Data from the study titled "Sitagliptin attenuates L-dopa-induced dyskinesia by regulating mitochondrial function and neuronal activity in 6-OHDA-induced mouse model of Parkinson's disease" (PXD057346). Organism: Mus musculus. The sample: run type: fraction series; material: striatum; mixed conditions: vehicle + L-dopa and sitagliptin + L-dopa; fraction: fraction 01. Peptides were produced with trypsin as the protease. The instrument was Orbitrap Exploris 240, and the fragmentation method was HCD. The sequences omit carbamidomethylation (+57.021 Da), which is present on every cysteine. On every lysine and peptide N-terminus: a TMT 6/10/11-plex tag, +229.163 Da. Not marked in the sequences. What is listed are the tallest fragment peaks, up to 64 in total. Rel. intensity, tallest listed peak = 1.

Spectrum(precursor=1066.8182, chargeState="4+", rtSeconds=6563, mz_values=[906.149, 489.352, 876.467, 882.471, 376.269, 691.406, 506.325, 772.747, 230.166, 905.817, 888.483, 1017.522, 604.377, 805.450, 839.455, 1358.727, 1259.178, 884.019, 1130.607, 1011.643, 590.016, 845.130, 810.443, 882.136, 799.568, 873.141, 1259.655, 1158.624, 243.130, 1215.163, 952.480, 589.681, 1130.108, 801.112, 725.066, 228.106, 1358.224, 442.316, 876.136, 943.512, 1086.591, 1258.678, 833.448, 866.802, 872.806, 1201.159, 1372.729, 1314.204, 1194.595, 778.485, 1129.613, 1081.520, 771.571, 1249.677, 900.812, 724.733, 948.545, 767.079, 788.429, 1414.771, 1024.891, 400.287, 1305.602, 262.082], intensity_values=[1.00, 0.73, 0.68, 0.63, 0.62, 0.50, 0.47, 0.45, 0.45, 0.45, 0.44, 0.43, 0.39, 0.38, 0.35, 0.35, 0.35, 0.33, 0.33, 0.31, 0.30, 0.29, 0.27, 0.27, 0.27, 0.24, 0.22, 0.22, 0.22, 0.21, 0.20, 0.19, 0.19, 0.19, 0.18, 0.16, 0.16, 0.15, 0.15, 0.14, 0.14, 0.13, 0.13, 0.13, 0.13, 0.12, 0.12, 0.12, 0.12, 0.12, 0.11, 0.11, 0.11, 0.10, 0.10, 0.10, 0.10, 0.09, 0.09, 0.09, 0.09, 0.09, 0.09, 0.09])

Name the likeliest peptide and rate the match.
IVKPN[Deamidated]GEKPDEFESGISQALLELEM[Oxidation]NSDLK - 98%

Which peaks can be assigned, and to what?
376.27 is y1; 489.35 is y2; 604.38 is y3; 691.41 is y4; 805.45 is y5; 952.48 is y6; 1081.52 is y7; 1194.60 is y8; 442.32 is b2; 799.57 is b3; 400.29 is b3 2+; 1011.64 is b5; 506.33 is b5 2+; 884.02 is b10 2+; 589.68 is b10 3+; 948.55 is b11 2+; 1086.59 is b13 2+; 724.73 is b13 3+; 1130.11 is b14 2+; 1158.62 is b15 2+; 772.75 is b15 3+; 1215.16 is b16 2+; 810.44 is b16 3+; 1258.68 is b17 2+; 839.46 is b17 3+; 882.14 is b18 3+; 1358.22 is b19 2+; 905.82 is b19 3+; 1414.77 is b20 2+; 943.51 is b20 3+; 788.43 is y5-NH3; 888.48 is y6-CH4SO; 1017.52 is y7-CH4SO; 1130.61 is y8-CH4SO; 1259.66 is y9-CH4SO; 1372.73 is y10-CH4SO; 1249.68 is b17-H2O 2+; 1314.20 is b18-NH3 2+; 771.57 is a3; 243.13 is int LE; 262.08 is int M[Oxidation]N; 230.17 is intact tag; 590.02 is b10 3+ isotope; 725.07 is b13 3+ isotope; 882.47 is b18 3+ isotope; 906.15 is b19 3+ isotope; 1259.18 is b17 2+ isotope; 1358.73 is b19 2+ isotope

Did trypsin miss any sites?
No.

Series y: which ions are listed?
y1, y2, y3, y4, y5, y6, y7 and y8.

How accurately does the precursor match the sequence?
The calculated m/z equals 1066.8325; accordingly, the error equals -13.4 ppm.